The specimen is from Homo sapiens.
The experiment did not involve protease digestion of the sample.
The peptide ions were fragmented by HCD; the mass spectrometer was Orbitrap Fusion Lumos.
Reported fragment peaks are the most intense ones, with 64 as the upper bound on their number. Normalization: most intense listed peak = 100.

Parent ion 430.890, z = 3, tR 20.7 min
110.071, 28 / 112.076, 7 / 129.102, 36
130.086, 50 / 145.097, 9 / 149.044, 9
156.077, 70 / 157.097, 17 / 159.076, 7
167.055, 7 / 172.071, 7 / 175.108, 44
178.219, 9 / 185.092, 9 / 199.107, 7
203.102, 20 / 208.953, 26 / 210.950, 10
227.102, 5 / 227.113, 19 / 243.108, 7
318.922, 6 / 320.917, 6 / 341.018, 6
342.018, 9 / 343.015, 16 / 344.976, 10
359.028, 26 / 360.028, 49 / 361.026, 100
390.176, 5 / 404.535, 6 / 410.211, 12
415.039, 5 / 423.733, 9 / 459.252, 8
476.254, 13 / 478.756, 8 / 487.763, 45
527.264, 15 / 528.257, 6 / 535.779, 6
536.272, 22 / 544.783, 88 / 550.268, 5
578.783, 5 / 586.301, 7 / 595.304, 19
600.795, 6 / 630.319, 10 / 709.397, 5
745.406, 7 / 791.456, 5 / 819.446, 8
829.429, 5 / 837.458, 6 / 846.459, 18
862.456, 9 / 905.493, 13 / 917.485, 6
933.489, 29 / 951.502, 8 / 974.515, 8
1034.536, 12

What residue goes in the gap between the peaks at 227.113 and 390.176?
The gap equals 163.063 and corresponds to tyrosine (Y), which has a residue mass of 163.063.

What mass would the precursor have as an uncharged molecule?
The m/z less the proton mass (1.00728), all multiplied by 3, is 1289.648 Da.

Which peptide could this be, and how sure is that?
1) TTNGATARKYAH | 99%

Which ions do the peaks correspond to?
544.783 = y10++ | 156.077 = y1 | 487.763 = y9++ | 175.108 = a2 | 110.071 = imm. H | 536.272 = y10-NH3++ | 203.102 = b2 | 595.304 = y11++ | 227.113 = y2 | 846.459 = y7 | 185.092 = b2-H2O | 423.733 = y7++ | 974.515 = y9 | 459.252 = y8++ | 478.756 = y9-H2O++ | 172.071 = int(NG) | 586.301 = y11-H2O++ | 243.108 = int(NGA) | 745.406 = y6 | 535.779 = y10-H2O++ | 917.485 = y8 | 829.429 = y7-NH3 | 390.176 = y3

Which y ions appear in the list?
y1, y2, y3, y6, y7, y8, y9, y10 and y11.

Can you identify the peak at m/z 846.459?
The identity of the m/z 846.459 peak is y7: the last 7 residues (TARKYAH), charge 1+.

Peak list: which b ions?
b2.